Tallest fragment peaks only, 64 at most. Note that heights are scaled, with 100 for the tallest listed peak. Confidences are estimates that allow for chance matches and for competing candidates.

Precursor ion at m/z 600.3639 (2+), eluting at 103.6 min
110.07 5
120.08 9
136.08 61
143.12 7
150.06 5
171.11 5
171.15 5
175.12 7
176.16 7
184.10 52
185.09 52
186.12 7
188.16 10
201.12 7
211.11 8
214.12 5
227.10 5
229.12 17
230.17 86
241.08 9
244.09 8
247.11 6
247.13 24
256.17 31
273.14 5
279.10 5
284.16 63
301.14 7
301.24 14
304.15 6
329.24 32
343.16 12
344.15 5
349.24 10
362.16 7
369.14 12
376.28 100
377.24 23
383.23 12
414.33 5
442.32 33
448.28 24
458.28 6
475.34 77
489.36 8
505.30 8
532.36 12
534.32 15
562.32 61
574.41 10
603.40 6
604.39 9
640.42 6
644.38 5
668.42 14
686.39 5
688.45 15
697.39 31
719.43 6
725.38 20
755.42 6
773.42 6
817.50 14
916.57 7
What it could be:
* (+42.01)-AAVVENVVK(+229.16) [0.99]
Formula: C51[13C]4H95N12[15N]O16
Calculated mass: 1198.7124 Da
Precursor mass error: +0.7 ppm
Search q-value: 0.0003
Protein match: Zinc finger protein ubi-d4 (DPF2, Q92785)
Location: 2-10
Order not fixed by the main ion series: A1-A2
Explained peaks: {"b2": 185.09, "cleaved tag": 230.17, "a3": 256.17, "b3": 284.16, "int VEN": 343.16, "y1": 376.28, "b4": 383.23, "y2": 475.34, "y3": 574.41, "y4": 688.45, "a7": 697.39, "b7": 725.38, "y5": 817.50, "y6": 916.57}

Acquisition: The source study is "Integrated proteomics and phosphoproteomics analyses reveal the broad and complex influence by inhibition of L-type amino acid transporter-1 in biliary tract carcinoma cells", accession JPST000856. Species: Homo sapiens. Conditions of this sample: strain: KKU-213; material: biliary tract cancer cells; extract: whole proteome. Protein digestion was performed with trypsin. Tandem mass spectra were obtained on Q Exactive.